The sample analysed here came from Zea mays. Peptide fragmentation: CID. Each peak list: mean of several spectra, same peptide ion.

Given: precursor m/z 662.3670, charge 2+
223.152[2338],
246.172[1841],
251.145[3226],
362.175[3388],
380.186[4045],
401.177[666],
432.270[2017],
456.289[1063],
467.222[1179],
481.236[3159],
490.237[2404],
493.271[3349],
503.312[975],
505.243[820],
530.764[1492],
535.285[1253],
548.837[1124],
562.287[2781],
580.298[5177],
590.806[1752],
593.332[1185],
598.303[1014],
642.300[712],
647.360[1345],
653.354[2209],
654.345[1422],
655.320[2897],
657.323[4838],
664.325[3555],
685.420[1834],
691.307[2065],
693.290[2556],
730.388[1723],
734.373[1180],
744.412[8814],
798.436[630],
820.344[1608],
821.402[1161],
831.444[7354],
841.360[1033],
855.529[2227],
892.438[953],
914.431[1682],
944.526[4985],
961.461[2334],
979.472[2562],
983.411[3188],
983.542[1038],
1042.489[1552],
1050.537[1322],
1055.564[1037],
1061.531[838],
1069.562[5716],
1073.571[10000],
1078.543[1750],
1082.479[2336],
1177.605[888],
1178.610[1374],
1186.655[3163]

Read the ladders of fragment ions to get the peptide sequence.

The precursor m/z of 662.3670 at charge 2+ translates to a neutral mass of 1322.719 Da.

In the y series, reading runs from the C-terminus and begins at water plus a proton (19.018):
y2 246.172: +227.154 = tentatively A + R, or K + V, order unknown
y? 432.270: +186.098 = tentatively W, or S + V, order unknown
y? 503.312: +71.042 = A
y? 647.360: +144.048 = tentatively G + S, order unknown
y? 744.412: +97.052 = P
y? 831.444: +87.032 = S
y? 944.526: +113.082 = L/I
y? 1073.571: +129.045 = E
y? 1186.655: +113.084 = L/I
Remaining mass between the last y ion and MH+: 137.07 = H

Series: b; read from: N-terminus; start: a proton (1.007):
b2 251.145: +250.138 = tentatively H + L/I, order unknown
b3 380.186: +129.041 = E
b4 493.271: +113.085 = L/I
b5 580.298: +87.027 = S
b7 734.373: +154.075 = tentatively G + P, order unknown
b8 821.402: +87.029 = S
b9 892.438: +71.036 = A
b10 979.472: +87.034 = S
b11 1078.543: +99.071 = V
b12 1177.605: +99.062 = V
What is left from the last b ion to MH+ less water: 128.11 = K

Given the precursor mass, the b ion at 734.373 and the y ion at 647.360 break bonds that are 57.00 apart: G

The peptide in the match is HLELSPGSASVVK, at 1322.719 Da by calculation. The ladders do not distinguish L from I.

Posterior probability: 0.99
Labelled peaks:
- 223.15: a2
- 246.17: y2
- 251.15: b2
- 362.18: b3-H2O
- 380.19: b3
- 432.27: y4
- 481.24: b10-H2O++
- 490.24: b10++
- 493.27: b4
- 503.31: y5
- 530.76: b11-H2O++
- 562.29: b5-H2O
- 580.30: b5
- 647.36: y7
- 653.35: prec-H2O++
- 734.37: b7
- 744.41: y8
- 821.40: b8
- 831.44: y9
- 892.44: b9
- 944.53: y10
- 961.46: b10-H2O
- 979.47: b10
- 1050.54: a11
- 1055.56: y11-H2O
- 1073.57: y11
- 1078.54: b11
- 1177.61: b12
- 1186.66: y12